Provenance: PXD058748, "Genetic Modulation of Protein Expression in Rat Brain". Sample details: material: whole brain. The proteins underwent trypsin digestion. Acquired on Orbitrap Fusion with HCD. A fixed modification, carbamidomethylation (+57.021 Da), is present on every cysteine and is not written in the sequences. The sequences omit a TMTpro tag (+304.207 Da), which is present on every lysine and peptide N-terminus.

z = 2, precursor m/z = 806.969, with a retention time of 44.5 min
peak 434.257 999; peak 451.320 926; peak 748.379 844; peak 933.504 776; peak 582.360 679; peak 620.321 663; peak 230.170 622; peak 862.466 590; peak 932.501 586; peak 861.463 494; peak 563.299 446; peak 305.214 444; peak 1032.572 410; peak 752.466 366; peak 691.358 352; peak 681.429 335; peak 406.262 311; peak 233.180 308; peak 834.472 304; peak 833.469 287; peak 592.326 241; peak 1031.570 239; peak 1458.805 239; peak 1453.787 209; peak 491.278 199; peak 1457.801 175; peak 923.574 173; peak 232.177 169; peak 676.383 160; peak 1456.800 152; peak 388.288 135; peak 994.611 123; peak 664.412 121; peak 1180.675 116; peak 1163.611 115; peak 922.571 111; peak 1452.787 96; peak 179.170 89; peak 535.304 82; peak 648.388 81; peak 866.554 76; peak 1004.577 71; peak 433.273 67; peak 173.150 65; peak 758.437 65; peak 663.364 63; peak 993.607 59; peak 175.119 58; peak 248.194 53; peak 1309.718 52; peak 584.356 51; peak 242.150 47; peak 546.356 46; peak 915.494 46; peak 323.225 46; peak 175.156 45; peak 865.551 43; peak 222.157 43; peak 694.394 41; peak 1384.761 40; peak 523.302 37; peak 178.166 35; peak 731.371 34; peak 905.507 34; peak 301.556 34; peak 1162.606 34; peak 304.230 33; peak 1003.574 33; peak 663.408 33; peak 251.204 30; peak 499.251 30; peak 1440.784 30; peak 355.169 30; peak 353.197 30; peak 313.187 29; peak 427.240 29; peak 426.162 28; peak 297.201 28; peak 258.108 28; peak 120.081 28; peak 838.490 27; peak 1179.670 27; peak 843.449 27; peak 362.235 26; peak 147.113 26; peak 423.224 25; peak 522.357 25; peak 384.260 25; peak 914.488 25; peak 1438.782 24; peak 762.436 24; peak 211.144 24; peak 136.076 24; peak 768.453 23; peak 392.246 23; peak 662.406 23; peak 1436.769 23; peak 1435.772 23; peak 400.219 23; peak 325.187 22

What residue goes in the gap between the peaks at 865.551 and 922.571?
The spacing of 57.020 matches glycine (G), whose residue mass is 57.021.

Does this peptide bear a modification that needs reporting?
No reportable modification.

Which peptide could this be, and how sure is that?
#1 EGEAGIAVMK (prob. 99%)

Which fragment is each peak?
242.150: int(AGI)
258.108: int(GEA)
305.214: whole tag
313.187: int(AGIA)
406.262: a_1
434.257: b_1
451.320: y_1
491.278: b_2
582.360: y_2
592.326: a_3
620.321: b_3
663.364: a_4
681.429: y_3
691.358: b_4
748.379: b_5
752.466: y_4
833.469: a_6
834.472: a_6+i
843.449: b_6-H2O
861.463: b_6
865.551: y_5
914.488: b_7-H2O
922.571: y_6
932.501: b_7
993.607: y_7
1003.574: a_8
1031.570: b_8
1162.606: b_9
1179.670: y_9

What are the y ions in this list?
y1, y2, y3, y4, y5, y6, y7 and y9.